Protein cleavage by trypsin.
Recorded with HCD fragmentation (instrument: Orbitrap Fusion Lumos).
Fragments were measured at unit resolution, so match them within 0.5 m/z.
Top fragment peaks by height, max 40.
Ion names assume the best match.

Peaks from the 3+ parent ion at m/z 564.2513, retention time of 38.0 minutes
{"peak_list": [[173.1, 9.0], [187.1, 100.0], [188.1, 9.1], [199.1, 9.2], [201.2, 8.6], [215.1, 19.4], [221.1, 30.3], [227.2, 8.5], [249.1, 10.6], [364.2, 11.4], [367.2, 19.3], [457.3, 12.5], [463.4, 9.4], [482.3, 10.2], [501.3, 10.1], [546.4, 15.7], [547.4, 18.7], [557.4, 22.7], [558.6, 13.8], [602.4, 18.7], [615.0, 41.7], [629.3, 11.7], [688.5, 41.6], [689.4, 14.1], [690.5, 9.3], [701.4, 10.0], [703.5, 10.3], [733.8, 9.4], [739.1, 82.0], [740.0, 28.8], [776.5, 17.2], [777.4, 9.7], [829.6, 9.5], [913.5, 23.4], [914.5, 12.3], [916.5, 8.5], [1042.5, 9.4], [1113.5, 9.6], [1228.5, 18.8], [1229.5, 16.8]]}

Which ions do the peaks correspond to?
ion	m/z
y3	367.2
y4	482.3
y5	629.3
y6	776.5
y7	913.5
y7++	457.3
y8	1042.5
y9	1113.5
y9++	557.4
y10	1228.5
y10++	615.0
y11++	688.5
y12++	739.1
b2	215.1
a2	187.1
y6 13C	777.4
y7 13C	914.5
y10 13C	1229.5

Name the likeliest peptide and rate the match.
DVTFDAEHFFDGYK
Confidence: 99%

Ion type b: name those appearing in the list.
b2.

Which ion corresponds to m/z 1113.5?
Peak m/z 1113.5 -> y9: the last 9 residues (AEHFFDGYK), charge 1+.

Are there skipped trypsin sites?
Zero missed sites.